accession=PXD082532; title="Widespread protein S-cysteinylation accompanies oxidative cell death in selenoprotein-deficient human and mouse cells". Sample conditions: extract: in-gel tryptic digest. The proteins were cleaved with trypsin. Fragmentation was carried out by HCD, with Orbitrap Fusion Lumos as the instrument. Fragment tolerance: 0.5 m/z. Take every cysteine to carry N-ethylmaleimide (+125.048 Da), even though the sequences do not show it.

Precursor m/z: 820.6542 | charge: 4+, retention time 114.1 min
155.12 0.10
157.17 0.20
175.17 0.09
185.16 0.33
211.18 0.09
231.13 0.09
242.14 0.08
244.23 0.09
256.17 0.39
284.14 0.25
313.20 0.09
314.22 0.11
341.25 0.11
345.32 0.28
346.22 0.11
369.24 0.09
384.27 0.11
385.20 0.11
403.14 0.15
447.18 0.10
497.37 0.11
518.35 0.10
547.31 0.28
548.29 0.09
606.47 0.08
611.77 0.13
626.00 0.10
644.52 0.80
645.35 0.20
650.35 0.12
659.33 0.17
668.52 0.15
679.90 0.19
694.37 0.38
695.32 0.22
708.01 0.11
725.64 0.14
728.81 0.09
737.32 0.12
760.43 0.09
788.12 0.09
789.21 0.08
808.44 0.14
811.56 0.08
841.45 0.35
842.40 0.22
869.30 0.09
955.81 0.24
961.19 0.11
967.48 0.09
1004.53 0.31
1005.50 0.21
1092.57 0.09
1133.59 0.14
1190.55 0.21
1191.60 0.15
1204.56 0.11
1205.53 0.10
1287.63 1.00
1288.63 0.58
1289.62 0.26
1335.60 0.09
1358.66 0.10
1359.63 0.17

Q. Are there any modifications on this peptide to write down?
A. Yes, the peptide carries oxidation on M10 and oxidation on M11.

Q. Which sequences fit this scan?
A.
1. ALALGASTVM[+15.9949]M[+15.9949]GSLLAATTEAPGEYFFSDGIR [99%]

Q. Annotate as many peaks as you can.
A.
157.17,a2+ or y1-H2O+
175.17,y1+
185.16,b2+
256.17,b3+
341.25,a4+
345.32,y3+
369.24,b4+
497.37,b6+
547.31,y5+
548.29,y5+ 13C
644.52,y11++
679.90,y12++
694.37,y6+
695.32,y6+ 13C
760.43,b16++
841.45,y7+
842.40,y7+ 13C
1004.53,y8+
1005.50,y8+ 13C
1092.57,y21-H2O++
1133.59,y9+
1190.55,y10+
1191.60,y10+ 13C
1204.56,b13-H2O+
1205.53,b13-H2O+ 13C
1287.63,y11+
1288.63,y11+ 13C
1335.60,b14+
1358.66,y12+

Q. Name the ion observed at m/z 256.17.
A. The signal at m/z 256.17 corresponds to b3+, namely the first 3 residues (ALA), charge 1+.

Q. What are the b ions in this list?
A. b2, b3, b4, b6, b14 and b16.

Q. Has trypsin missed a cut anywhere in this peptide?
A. Missed cleavages: none.